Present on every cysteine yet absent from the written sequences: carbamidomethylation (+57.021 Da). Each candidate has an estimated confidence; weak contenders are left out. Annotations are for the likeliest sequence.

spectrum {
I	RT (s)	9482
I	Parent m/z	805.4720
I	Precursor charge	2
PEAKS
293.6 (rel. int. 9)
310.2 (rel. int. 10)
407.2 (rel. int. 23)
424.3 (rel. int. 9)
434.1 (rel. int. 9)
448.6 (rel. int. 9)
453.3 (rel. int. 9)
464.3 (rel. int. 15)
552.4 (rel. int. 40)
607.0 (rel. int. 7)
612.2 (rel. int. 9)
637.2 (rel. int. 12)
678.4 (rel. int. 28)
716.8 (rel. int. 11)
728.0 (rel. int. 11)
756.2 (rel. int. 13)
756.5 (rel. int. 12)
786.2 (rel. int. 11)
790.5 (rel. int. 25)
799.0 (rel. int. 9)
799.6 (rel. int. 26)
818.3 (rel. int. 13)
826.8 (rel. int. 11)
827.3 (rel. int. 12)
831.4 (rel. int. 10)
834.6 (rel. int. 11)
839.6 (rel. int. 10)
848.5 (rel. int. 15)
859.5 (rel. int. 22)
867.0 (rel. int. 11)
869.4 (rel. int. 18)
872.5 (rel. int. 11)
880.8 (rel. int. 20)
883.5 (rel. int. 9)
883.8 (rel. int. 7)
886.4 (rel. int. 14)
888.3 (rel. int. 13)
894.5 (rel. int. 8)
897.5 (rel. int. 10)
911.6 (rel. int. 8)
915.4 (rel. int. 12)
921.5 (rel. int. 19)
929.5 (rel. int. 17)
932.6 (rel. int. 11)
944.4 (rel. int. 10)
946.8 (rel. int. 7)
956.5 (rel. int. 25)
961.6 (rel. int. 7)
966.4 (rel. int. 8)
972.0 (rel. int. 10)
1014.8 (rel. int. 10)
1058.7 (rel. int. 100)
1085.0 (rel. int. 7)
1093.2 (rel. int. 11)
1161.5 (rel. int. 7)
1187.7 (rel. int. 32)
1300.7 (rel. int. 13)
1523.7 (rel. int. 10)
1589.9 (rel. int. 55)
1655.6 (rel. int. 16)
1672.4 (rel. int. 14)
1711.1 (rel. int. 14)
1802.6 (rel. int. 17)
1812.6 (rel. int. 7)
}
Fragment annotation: 310.2 y_2 or b_3 | 407.2 y_3 | 464.3 y_4 | 552.4 b_5 | 678.4 y_6 | 756.2 y_14^2 | 848.5 y_8 | 932.6 b_9 | 961.6 y_9 | 1058.7 y_10 | 1187.7 y_11 | 1300.7 y_12
Putative IDs:
#1 VPLLEPLGITLGPYK, high
Modifications: none
Monoisotopic mass: 1608.9491 Da
Precursor error: -12.2 ppm
Backbone bonds with an ion: 9 of 14
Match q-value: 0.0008
Protein: Hydantoinase/oxoprolinase (dnm_078060, A0A975BUT3)
Species: Desulfonema magnum
Measured neutral mass: 1608.929 Da
Order not fixed by the main ion series: P2-L3, G8-I9, T10-L11, P13-K15

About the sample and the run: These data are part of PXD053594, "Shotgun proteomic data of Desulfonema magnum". Organism of origin: Desulfonema magnum str. Montpellier. Sample details: material: cells; medium: butyrate; extract: whole-cell lysate, in-solution tryptic digest (shotgun). The digest was prepared with trypsin. Acquired on Bruker Daltonics amaZon series. The fragment scans are low resolution (about ±0.5 m/z).